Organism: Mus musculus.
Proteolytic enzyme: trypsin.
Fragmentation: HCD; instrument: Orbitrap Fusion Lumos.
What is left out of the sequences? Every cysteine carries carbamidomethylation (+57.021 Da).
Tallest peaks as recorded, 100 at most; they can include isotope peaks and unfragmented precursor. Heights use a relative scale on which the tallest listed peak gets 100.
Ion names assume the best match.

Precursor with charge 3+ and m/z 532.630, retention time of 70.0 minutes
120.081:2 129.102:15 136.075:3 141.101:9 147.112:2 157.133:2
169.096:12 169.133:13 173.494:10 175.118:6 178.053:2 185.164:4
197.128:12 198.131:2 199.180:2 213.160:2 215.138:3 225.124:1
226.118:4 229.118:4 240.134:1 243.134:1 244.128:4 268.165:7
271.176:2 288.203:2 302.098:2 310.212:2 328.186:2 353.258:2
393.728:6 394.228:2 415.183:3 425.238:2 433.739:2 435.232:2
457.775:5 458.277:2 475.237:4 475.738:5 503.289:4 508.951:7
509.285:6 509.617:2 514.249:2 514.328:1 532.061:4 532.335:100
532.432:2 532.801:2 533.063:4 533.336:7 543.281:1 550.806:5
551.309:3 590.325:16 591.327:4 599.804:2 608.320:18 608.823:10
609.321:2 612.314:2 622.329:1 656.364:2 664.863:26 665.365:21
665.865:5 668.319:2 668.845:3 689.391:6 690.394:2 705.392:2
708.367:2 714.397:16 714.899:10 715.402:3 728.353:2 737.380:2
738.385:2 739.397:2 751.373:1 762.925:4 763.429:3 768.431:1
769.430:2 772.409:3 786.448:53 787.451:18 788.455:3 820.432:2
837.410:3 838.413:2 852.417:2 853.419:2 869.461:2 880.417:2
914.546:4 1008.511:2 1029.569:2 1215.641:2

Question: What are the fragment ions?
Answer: y1 +R = 175.118, y2 +L = 288.203, y4 +SQ = 503.289, y5 +S = 590.325, y6 +V = 689.391, y7 +P = 786.448, y7^2 = 393.728, y8 +K = 914.546, y8^2 = 457.775, y9 +D = 1029.569, y10^2 +A = 550.806, y11 +D = 1215.641, y11^2 = 608.320, y12^2 +I = 664.863, y13^2 +V = 714.397, y14^2 +P = 762.925, y14^3 = 508.951, b2 +AP = 169.096, b3 +V = 268.165, y2-17 = 271.176, y7-18 = 768.431, y7-17 = 769.430, y11-17^2 = 599.804, y13-18^2 = 705.392, a2 = 141.101, internal PV-28 = 169.133, internal VI-28 = 185.164, internal PV = 197.128, internal VI = 213.160, internal ID = 229.118, internal DK = 244.128, internal DAD = 302.098, internal PVI = 310.212, internal VID = 328.186, internal IDAD = 415.183, internal PVID = 425.238, internal PV isotope = 198.131, y7^2 isotope = 394.228, y8^2 isotope = 458.277, y14^3 isotope = 509.285, y14^3 2nd isotope = 509.617, y10^2 isotope = 551.309, y5 isotope = 591.327, y11^2 isotope = 608.823, y11^2 2nd isotope = 609.321, y12^2 isotope = 665.365, y12^2 2nd isotope = 665.865, y6 isotope = 690.394, y13^2 isotope = 714.899, y13^2 2nd isotope = 715.402, y14^2 isotope = 763.429, y7 isotope = 787.451, y7 2nd isotope = 788.455

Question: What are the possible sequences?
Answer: APVIDADKPVSSQLR
Confidence: 99%